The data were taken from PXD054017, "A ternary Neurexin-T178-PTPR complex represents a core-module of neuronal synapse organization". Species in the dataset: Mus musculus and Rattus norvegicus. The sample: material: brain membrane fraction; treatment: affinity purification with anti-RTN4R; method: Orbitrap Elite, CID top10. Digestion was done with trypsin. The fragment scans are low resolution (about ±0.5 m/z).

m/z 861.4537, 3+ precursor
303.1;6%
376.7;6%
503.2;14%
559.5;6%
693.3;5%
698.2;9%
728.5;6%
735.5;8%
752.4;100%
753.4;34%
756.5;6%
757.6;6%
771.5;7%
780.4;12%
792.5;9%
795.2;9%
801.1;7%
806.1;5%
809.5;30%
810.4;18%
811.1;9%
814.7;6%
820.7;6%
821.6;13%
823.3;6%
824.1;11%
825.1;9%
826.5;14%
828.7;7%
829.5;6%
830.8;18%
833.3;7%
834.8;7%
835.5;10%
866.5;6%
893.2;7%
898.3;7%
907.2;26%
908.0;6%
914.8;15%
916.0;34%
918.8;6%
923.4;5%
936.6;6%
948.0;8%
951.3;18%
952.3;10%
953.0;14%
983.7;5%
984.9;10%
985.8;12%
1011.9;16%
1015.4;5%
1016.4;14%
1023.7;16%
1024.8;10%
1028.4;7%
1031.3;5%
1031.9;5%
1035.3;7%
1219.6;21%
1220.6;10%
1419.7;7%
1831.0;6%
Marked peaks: {"y7+": 752.4, "y7++": 376.7, "y9+": 936.6, "y10+": 1023.7, "y14++": 698.2, "b6+": 833.3, "b14++": 780.4, "b15++": 824.1, "b17+": 1831.0, "b17++": 916.0, "y7-NH3+": 735.5, "y18-H2O++": 866.5, "b14-H2O++": 771.5, "b17-H2O++": 907.2, "y7+ iso1": 753.4, "y10+ iso1": 1024.8}
Sequence: FSLYQH(+57.02)QGGLGSQVSALPPNGLVR
Probability: 0.20
Also possible: (+57.02)-FSLYQHQGGLGSQVSALPPNGLVR, 0.15
Neutral mass: 2581.339 Da